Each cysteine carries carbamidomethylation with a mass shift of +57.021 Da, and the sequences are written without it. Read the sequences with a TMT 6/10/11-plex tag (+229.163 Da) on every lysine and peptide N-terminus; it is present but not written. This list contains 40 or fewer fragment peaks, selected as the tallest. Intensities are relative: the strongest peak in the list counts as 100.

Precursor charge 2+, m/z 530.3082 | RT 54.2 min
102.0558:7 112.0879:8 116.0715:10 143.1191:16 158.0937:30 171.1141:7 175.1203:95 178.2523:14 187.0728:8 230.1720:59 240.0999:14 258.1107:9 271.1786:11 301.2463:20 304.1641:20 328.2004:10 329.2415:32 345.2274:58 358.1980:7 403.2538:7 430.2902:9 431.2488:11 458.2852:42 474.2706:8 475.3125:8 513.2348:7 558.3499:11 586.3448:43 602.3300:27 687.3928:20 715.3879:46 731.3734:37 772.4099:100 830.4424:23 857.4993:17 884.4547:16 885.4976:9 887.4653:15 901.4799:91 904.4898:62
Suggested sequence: VEQEGIR
Probability: 99%
Modifications: only the fixed ones | Formula: C42[13C]4H79N12[15N]O15 | Monoisotopic mass: 1058.5923 Da | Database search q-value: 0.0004 | Protein: Wadjet protein JetD C-terminal domain-containing protein (Dhaf_0671, B8FVV0) | Precursor neutral mass: 1058.602 Da
Fragment matches:
ion	m/z
imm(E)	102.0558
imm(R-NH3)	112.0879
int. GI-CO	143.1191
y1-NH3+	158.0937
int. GI	171.1141
y1+	175.1203
int. EG	187.0728
tag ion	230.1720
int. EQ-H2O	240.0999
int. EQ	258.1107
y2-NH3+	271.1786
a1+	301.2463
y3-NH3+	328.2004
b1+	329.2415
y3+	345.2274
a2+	430.2902
b2+	458.2852
y4+	474.2706
a3+	558.3499
b3+	586.3448
y5+	602.3300
a4+	687.3928
b4+	715.3879
y6+	731.3734
b5+	772.4099
a6+	857.4993
b6+	885.4976

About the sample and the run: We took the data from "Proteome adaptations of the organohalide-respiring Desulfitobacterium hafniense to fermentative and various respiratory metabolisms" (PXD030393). Sampled organism(s): Desulfitobacterium hafniense DCB-2. The protease here was trypsin. MS instrument: Orbitrap Fusion Lumos | fragmentation: HCD.